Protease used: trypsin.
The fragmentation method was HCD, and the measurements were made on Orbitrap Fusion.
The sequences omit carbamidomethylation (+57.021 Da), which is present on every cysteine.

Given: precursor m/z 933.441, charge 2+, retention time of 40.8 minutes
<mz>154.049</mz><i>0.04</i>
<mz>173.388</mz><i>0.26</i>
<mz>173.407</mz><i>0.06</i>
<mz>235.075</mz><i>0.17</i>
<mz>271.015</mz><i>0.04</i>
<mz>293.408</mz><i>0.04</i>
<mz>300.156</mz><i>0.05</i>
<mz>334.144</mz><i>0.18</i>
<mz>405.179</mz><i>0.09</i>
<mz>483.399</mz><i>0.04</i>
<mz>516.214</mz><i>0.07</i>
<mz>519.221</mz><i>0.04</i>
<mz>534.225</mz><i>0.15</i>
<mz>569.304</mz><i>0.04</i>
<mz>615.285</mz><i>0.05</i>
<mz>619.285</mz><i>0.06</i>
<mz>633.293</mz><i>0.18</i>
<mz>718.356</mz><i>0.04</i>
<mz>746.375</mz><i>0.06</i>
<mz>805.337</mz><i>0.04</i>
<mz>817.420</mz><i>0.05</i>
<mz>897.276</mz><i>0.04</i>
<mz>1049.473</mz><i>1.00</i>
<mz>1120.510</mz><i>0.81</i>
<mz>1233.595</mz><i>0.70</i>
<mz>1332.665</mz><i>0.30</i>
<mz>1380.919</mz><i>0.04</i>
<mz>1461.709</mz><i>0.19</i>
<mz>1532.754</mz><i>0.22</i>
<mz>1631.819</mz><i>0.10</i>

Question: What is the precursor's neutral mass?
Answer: 1864.867 Da, the result of (m/z minus 1.00728) times 2.

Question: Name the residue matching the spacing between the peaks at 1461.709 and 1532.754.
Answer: Delta = 71.045; match: alanine (A) (residue mass 71.037).

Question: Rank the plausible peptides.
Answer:
- SM(ox)VAEVIAPFADEWER [0.99]

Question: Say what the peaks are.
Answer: 619.285 [y4], 1049.473 [y8], 1120.510 [y9], 1233.595 [y10], 1332.665 [y11], 1461.709 [y12], 1532.754 [y13], 1631.819 [y14], 235.075 [b2], 334.144 [b3], 405.179 [b4], 534.225 [b5], 633.293 [b6], 746.375 [b7], 817.420 [b8], 516.214 [b5-H2O], 615.285 [b6-H2O], 300.156 [internal-VAE]

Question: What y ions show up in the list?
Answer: y4, y8, y9, y10, y11, y12, y13 and y14.

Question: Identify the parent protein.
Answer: Aspartyl/glutamyl-tRNA(Asn/Gln) amidotransferase subunit B (gatB, A0A0D8FYL8), residues 427 to 442.

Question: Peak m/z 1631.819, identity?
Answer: The ion y14 gives the peak at m/z 1631.819; it corresponds to the last 14 residues (VAEVIAPFADEWER), charge 1+.

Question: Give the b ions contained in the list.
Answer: b2, b3, b4, b5, b6, b7 and b8.